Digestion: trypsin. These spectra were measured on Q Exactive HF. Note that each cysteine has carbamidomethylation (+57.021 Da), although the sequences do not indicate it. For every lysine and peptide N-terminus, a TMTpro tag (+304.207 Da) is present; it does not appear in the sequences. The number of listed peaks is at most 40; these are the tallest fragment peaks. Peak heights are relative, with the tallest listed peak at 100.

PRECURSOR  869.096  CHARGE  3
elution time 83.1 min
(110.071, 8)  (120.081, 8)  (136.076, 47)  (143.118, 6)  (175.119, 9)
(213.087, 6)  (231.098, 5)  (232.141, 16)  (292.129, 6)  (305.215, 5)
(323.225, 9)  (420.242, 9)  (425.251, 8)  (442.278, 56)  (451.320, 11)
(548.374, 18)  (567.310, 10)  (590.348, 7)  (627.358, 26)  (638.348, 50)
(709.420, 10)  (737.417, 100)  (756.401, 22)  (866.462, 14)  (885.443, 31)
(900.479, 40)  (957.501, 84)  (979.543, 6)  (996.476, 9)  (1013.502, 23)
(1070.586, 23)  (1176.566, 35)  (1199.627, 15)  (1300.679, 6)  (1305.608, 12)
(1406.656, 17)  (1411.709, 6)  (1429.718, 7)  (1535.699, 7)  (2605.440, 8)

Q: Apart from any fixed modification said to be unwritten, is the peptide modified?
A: No, none to report.

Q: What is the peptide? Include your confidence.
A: DFAVYGLETEYQEEGQPLGR
Assignment confidence: almost certain, 99%

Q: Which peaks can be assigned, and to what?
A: Imm-F 120.081, Imm-Y 136.076, y1 175.119, int. ET-H2O 213.087, int. ET 231.098, y2 232.141, int. YQ 292.129, whole tag 305.215, b1 420.242, y4-NH3 425.251, y4 442.278, b2 567.310, y6 627.358, b3 638.348, a4 709.420, b4 737.417, y7 756.401, y8 885.443, b5 900.479, b6 957.501, y9-NH3 996.476, y9 1013.502, b7 1070.586, y10 1176.566, b8 1199.627, b9 1300.679, y11 1305.608, y12 1406.656, b10-H2O 1411.709, b10 1429.718, y13 1535.699